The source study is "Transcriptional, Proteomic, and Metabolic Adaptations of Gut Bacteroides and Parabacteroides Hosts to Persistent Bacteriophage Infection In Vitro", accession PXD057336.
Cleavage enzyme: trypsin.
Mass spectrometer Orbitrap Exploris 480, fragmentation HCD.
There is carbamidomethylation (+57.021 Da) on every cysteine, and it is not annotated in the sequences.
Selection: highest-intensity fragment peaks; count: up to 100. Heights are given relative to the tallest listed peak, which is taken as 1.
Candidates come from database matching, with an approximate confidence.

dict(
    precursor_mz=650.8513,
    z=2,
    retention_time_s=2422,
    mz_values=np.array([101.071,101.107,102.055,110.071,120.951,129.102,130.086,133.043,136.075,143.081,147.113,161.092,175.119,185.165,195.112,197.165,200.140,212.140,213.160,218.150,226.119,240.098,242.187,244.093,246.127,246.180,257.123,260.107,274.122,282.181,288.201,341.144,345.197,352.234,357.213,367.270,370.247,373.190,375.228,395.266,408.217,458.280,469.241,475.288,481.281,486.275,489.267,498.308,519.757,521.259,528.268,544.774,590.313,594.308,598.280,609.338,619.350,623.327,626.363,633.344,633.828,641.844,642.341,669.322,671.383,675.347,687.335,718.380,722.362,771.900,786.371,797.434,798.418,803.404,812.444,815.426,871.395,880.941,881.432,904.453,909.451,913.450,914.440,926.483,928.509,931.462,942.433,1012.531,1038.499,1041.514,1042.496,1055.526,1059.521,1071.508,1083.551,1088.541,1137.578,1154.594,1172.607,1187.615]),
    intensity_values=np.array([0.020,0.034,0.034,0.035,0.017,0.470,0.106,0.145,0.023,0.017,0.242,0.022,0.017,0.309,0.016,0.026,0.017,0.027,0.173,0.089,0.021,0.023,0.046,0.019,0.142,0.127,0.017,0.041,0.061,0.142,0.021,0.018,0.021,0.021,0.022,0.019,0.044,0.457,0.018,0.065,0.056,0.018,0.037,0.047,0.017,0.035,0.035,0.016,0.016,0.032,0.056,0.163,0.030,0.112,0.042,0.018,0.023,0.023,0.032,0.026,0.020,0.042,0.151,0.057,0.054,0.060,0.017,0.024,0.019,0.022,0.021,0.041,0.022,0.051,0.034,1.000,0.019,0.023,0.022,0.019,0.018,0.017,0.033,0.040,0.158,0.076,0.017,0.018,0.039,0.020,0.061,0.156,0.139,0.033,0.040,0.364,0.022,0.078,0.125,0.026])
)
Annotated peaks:
* 147.113 = y1 +K
* 246.180 = y2 +V
* 375.228 = y3 +E
* 489.267 = y4 +N
* 675.347 = y5 +W
* 803.404 = y6 +Q
* 931.462 = y7 +Q
* 1059.521 = y8 +Q
* 1172.607 = y9 +L
* 242.187 = b2 +KL
* 370.247 = b3 +Q
* 498.308 = b4 +Q
* 626.363 = b5 +Q
* 812.444 = b6 +W
* 926.483 = b7 +N
* 1055.526 = b8 +E
* 528.268 = b8++
* 1154.594 = b9 +V
* 129.102 = y1-H2O
* 130.086 = y1-NH3
* 357.213 = y3-H2O
* 786.371 = y6-NH3
* 913.450 = y7-H2O
* 914.440 = y7-NH3
* 1041.514 = y8-H2O
* 1042.496 = y8-NH3
* 521.259 = y8-H2O++
* 352.234 = b3-H2O
* 481.281 = b4-NH3
* 609.338 = b5-NH3
* 909.451 = b7-NH3
* 1038.499 = b8-NH3
* 519.757 = b8-NH3++
* 1137.578 = b9-NH3
* 101.107 = a1
* 641.844 = prec-H2O++
* 642.341 = prec-NH3++
* 101.071 = immonium Q
* 102.055 = immonium E
Rank 1: KLQQQWNEVK (prob. 0.99)
Modified residues: none
Monoisotopic mass: 1299.6935 Da
Explained intensity: 36%
Cleavages seen: 9 of 9
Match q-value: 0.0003
Observed mass: 1299.688 Da
Order not fixed by the main ion series: none
Further peaks fit a co-eluting peptide: IVCIPQDKEAK, 2+, precursor 650.85. Ions: b2 213.160, y2 218.150, b3 373.190, y4 475.288, b4 486.275, y5 590.313, y7 815.426, y8 928.509, b9 1083.551, y9 1088.541, y10 1187.615